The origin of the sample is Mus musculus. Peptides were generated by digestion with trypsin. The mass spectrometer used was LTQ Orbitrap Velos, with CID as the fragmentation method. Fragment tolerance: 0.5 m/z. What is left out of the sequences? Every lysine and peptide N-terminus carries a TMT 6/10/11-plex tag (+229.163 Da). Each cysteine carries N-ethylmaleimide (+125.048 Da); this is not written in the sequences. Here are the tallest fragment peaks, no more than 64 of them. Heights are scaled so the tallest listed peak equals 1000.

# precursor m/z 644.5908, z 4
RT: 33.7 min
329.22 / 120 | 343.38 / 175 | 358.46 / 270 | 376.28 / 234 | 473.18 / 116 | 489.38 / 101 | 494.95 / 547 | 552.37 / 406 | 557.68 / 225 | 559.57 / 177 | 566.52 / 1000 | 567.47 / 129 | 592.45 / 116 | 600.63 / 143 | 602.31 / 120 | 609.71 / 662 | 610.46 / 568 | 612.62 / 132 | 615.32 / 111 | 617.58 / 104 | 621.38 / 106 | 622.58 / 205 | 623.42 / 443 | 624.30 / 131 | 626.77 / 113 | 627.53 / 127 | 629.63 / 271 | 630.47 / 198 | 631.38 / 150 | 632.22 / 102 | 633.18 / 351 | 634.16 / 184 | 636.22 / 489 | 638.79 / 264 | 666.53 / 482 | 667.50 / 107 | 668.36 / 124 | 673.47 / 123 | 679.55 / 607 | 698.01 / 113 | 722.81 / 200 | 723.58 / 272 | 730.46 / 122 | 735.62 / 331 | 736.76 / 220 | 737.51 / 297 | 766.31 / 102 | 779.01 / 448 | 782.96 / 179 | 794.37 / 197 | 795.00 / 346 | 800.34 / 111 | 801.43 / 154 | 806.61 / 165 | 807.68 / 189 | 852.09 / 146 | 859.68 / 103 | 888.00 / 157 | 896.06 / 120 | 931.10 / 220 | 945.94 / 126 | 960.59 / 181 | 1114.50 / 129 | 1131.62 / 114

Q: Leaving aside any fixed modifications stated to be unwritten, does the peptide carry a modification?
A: No, nothing to report.

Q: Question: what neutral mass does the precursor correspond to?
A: 2574.334 Da. Working: subtract the proton mass 1.00728 from the m/z, then multiply by 4.

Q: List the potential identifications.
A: RAVETSDDDLIPFGDRPTVSR (very high)

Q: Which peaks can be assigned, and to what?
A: 358.46 is y6^2 or a1 | 494.95 is b7^2 | 552.37 is b8^2 | 566.52 is y10^2 | 609.71 is b9^2 | 666.53 is b10^2 | 679.55 is y12^2 | 722.81 is b11^2 | 794.37 is y14^2 | 852.09 is y15^2 | 931.10 is b15^2 | 945.94 is y17^2 | 1131.62 is y10

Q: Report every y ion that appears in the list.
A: y10, y12, y14, y15 and y17.